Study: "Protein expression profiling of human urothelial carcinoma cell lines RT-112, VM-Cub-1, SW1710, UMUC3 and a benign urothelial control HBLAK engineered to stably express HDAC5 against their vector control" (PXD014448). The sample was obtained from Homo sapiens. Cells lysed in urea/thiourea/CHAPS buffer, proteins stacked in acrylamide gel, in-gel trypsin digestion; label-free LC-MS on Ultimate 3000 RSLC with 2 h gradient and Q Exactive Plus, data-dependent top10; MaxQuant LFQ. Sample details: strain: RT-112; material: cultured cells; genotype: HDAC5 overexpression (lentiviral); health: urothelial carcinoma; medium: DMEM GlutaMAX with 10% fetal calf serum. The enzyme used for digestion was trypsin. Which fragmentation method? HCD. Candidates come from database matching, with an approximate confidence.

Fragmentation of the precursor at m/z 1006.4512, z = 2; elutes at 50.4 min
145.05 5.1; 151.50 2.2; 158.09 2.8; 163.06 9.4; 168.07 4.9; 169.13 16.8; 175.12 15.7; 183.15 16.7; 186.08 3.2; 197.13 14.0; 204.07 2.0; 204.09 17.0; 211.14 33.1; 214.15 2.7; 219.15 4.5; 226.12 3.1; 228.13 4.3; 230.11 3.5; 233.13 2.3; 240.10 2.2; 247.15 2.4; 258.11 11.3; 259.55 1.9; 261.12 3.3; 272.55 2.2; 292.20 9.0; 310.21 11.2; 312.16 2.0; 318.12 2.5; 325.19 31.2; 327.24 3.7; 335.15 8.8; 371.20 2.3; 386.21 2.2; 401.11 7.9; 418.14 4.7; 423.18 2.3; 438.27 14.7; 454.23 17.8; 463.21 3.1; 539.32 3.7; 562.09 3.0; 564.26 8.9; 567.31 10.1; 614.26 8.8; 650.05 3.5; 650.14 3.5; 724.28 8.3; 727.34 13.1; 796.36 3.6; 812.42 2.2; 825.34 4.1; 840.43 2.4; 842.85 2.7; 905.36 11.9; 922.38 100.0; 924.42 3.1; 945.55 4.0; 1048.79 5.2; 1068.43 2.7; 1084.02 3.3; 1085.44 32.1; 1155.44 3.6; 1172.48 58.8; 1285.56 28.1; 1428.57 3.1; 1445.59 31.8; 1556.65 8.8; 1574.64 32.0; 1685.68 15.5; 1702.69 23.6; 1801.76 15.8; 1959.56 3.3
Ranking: {"LPVQEC[Carbamidomethyl]LSYPTC[Carbamidomethyl]TQC[Carbamidomethyl]R": "near certain"}
Mods: carbamidomethylation on C6, carbamidomethylation on C12 and carbamidomethylation on C15; Molecular formula: C83H134N24O28S3; Monoisotopic mass: 2010.8962 Da; Explained intensity: 84%; Bonds covered: 14 of 15; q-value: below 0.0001; Source protein: Plexin-B2 (PLXNB2, O15031); Neutral mass: 2010.888 Da; Order not shown by the fragments: L1-P2
Interpreted peaks: 158.09 is y1-NH3 | 169.13 is int. PV-CO | 175.12 is y1 | 183.15 is a2 | 197.13 is int. PV | 211.14 is b2 | 228.13 is int. VQ | 230.11 is int. TQ | 233.13 is int. YP-CO | 240.10 is int. QE-H2O | 258.11 is int. QE | 261.12 is int. YP | 292.20 is b3-H2O | 310.21 is b3 | 318.12 is y2-NH3 | 325.19 is int. PVQ | 335.15 is y2 | 418.14 is int. QEC[Carbamidomethyl] | 438.27 is b4 | 454.23 is int. PVQE | 463.21 is y3 | 539.32 is a5 | 564.26 is y4 | 567.31 is b5 | 614.26 is int. PVQEC[Carbamidomethyl] | 724.28 is y5 | 727.34 is b6 | 825.34 is y6 | 840.43 is b7 | 842.85 is y13-H2O++ | 905.36 is y7-NH3 | 922.38 is y7 | 1068.43 is y8-NH3 | 1085.44 is y8 | 1155.44 is y9-NH3 | 1172.48 is y9 | 1285.56 is y10 | 1428.57 is y11-NH3 | 1445.59 is y11 | 1574.64 is y12 | 1685.68 is y13-NH3 | 1702.69 is y13 | 1801.76 is y14